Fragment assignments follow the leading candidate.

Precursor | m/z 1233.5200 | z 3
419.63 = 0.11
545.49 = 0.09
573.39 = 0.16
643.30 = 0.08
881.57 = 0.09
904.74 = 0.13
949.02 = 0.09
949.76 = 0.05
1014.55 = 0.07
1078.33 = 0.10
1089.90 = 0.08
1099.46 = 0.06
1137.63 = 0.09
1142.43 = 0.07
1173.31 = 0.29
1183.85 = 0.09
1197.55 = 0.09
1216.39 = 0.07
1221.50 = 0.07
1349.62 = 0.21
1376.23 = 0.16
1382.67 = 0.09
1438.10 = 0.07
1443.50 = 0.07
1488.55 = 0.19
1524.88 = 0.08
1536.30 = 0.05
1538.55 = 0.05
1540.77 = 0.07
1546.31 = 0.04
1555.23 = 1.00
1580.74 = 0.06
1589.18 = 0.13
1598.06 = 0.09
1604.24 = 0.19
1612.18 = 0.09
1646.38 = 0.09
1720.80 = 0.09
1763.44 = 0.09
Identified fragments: 904.74 (y7+); 643.30 (y11++); 1173.31 (y20++); 1376.23 (y23++ +EYI); 1555.23 (y26++ +DQD); 1349.62 (b24++); 1598.06 (b28++); 1382.67 (y12-NH3+); 1488.55 (y25-H2O++); 1546.31 (y26-H2O++); 1589.18 (b28-H2O++)
Interpretation: NGDGFVDQDEYIADMFSHEEN[Deamidated]GPEPDWVLSER
Conf.: 0.60
Competing matches: N[Deamidated]GDGFVDQDEYIADMFSHEENGPEPDWVLSER - 0.25
Protein's organism: Homo sapiens

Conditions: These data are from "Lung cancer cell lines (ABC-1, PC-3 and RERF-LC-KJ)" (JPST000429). Biological source: Homo sapiens. Sample conditions: strain: PC-3; material: cells; health: lung adenocarcinoma. Protease: trypsin. For these measurements the instrument was LTQ Orbitrap and fragmentation was done by CID. Fragments were measured at unit resolution, so match them within 0.5 m/z.